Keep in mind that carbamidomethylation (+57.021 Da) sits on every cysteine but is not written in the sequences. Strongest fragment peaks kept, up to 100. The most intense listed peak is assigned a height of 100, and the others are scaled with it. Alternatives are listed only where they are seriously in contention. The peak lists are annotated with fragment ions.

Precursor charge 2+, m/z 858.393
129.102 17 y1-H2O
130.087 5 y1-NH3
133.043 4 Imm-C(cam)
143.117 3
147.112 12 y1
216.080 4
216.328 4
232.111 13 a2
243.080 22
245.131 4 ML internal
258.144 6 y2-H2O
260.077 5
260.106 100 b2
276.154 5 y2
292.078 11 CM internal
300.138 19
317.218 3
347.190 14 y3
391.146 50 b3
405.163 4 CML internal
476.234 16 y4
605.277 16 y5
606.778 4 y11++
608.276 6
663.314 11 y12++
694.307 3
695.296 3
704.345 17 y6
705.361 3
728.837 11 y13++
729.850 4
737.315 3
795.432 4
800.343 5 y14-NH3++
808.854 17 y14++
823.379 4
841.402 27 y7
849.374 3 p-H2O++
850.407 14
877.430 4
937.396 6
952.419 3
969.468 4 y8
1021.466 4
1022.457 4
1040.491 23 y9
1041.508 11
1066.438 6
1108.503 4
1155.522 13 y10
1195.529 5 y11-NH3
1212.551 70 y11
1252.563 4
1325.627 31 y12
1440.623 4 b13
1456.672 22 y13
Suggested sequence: VCMLGDAQHVEEAEK [firm]
Modifications: only the fixed ones
Formula: C70H114N20O26S2
Theoretical neutral mass: 1714.7655 Da
Matched intensity: 78%
Stretches of unproven order: none

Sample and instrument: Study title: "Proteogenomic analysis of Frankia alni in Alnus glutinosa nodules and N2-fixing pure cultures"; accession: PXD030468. Conditions of this sample: organism: Frankia alni; strain: ACN14a. Cleavage enzyme: trypsin. The data come from Q Exactive HF.